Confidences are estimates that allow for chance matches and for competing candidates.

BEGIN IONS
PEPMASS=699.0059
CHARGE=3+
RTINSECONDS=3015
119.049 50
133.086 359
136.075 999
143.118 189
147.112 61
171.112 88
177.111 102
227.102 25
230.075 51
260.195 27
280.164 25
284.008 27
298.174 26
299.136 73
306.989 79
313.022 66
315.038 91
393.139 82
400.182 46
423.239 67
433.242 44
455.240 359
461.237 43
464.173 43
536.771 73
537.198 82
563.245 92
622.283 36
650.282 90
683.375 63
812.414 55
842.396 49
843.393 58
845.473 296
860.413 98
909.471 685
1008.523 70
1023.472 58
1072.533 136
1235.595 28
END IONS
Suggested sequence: AVNDYPSLYYPEM[+15.9949]YILK (almost certain)
Molecular formula: C99H143N19O29S | Mass error: -2.9 ppm | Species: Homo sapiens | Residues whose order the peaks leave open: A1-V2, N3-D4, P6-L8, M13-I15
Matched peaks: 147.112 y1 +K | 260.195 y2 +L | 683.375 y5 +M[+15.9949]YI | 812.414 y6 +E | 909.471 y7 +P | 455.240 y7²⁺ | 1072.533 y8 +Y | 536.771 y8²⁺ | 1235.595 y9 +Y | 171.112 b2 +AV | 400.182 b4 +ND | 563.245 b5 +Y | 860.413 b8 +PSL | 1023.472 b9 +Y | 845.473 y7-CH4SO | 423.239 y7-CH4SO²⁺ | 842.396 b8-H2O | 843.393 b8-NH3 | 143.118 a2 | 227.102 int. PE | 230.075 int. ND | 280.164 int. PSL-H2O | 298.174 int. PSL | 393.139 int. NDY | 461.237 int. YPSL | 537.198 int. YPEM[+15.9949] | 650.282 int. PEM[+15.9949]YI | 136.075 immonium Y

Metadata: The biological source of the sample is Homo sapiens. The protease here was trypsin. Precursors were fragmented using HCD.